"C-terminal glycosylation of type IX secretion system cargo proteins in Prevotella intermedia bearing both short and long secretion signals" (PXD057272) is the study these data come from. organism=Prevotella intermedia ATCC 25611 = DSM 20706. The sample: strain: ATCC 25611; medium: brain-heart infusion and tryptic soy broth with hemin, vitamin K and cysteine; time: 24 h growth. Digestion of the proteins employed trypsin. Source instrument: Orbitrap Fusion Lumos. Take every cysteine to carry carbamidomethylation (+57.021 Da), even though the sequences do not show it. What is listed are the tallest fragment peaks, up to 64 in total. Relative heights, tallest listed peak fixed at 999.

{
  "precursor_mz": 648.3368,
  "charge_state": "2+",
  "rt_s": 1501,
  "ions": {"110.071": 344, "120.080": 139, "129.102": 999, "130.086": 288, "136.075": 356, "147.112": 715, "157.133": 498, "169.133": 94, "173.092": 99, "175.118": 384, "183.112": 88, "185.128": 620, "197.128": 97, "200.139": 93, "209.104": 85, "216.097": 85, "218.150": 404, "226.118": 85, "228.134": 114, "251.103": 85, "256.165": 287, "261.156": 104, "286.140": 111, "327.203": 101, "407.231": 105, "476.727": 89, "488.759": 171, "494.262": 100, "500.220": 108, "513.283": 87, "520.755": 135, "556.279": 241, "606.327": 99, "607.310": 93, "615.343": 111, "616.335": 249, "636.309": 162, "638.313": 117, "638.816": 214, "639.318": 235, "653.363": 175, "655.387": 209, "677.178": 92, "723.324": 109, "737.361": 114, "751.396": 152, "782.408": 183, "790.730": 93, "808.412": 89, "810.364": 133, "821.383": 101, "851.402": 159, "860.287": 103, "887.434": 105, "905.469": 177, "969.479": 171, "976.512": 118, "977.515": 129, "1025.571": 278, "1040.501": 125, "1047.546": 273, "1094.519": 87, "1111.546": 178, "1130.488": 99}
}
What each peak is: 147.112 y1 +K | 218.150 y2 +A | 494.262 y4 +FE | 751.396 y6 +KE | 969.479 y8 +AM[Oxidation] | 1040.501 y9 +A | 520.755 y9^2 | 1111.546 y10 +A | 556.279 y10^2 | 185.128 b2 +AL | 256.165 b3 +A | 327.203 b4 +A | 129.102 y1-H2O | 130.086 y1-NH3 | 200.139 y2-H2O | 905.469 y8-CH4SO | 476.727 y8-NH3^2 | 976.512 y9-CH4SO | 488.759 y9-CH4SO^2 | 1047.546 y10-CH4SO | 1094.519 y10-NH3 | 157.133 a2 | 616.335 precursor-CH4SO^2 | 120.080 imm F | 977.515 y9-CH4SO isotope
Top candidate: ALAAAM[Oxidation]KEFEAK [0.99]
Modifications: oxidation on M6; Molecular formula: C57H94N14O18S; Calculated monoisotopic mass: 1294.6591 Da; Error: -0.1 ppm; Bond coverage: 7 of 11; Protein's organism: Prevotella intermedia; Order taken from the database: A1-L2, A5-M6, K7-E8, F9-E10